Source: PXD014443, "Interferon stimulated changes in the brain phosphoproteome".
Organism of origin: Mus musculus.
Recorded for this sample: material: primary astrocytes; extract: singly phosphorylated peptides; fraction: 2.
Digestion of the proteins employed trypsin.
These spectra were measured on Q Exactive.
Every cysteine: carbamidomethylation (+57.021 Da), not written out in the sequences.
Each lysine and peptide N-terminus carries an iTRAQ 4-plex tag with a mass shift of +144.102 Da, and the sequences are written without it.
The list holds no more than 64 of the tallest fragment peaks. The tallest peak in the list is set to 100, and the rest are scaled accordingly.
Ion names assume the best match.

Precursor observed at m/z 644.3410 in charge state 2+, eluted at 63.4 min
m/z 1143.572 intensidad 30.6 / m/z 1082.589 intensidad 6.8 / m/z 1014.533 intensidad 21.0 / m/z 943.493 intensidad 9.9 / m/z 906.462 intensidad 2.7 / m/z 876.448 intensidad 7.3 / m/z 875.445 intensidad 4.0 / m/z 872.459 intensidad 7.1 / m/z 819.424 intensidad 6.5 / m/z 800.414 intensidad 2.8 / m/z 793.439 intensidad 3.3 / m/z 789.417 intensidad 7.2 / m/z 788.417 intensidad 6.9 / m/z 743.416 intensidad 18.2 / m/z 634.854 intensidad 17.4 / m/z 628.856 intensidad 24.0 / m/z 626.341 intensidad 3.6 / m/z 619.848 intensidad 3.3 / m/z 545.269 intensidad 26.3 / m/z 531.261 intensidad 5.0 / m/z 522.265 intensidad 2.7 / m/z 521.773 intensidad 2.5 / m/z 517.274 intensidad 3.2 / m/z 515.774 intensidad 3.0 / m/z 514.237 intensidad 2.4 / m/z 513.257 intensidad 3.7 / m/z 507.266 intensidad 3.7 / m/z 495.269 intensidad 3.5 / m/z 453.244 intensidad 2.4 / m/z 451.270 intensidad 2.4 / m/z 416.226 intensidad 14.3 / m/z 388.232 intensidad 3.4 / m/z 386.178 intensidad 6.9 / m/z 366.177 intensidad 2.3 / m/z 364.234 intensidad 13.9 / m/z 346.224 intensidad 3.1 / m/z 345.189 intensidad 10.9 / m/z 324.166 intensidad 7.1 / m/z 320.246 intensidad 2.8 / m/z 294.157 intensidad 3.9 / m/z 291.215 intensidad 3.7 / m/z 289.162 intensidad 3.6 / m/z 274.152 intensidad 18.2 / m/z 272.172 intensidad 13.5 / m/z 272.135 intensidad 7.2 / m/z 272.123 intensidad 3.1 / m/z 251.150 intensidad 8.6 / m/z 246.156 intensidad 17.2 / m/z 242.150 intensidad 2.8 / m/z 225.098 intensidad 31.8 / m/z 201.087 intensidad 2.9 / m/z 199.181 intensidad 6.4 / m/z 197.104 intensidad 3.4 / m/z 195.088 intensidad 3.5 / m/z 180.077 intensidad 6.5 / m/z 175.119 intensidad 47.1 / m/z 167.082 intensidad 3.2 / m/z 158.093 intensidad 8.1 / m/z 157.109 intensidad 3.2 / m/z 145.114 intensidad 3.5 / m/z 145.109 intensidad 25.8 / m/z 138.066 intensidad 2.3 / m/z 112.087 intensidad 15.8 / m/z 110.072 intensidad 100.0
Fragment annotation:
112.087	imm R-NH3
145.109	intact tag
157.109	y1-H2O
158.093	y1-NH3
175.119	y1
246.156	a1
272.123	int AAE
272.135	y2-NH3
274.152	b1
289.162	y2
345.189	b2
386.178	y3-NH3
388.232	a3
416.226	b3
513.257	y4-H2O
514.237	y4-NH3
517.274	a4
531.261	y4
545.269	b4
743.416	y6
872.459	y7
943.493	y8
1014.533	y9
Putative IDs:
- EAAEVLQNNR - 99%
Elemental formula: C50[13C]3H90N17[15N]O19
Calculated mass: 1286.6701 Da
Precursor mass error: -2.0 ppm
Share of listed intensity explained: 43%
Bond coverage: 7 of 9
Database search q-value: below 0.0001
Protein match: NEDD8-conjugating enzyme Ubc12 (Ube2m, P61082)
Protein's organism: Mus musculus
Residues the ladder does not order: V5-L6, Q7-N8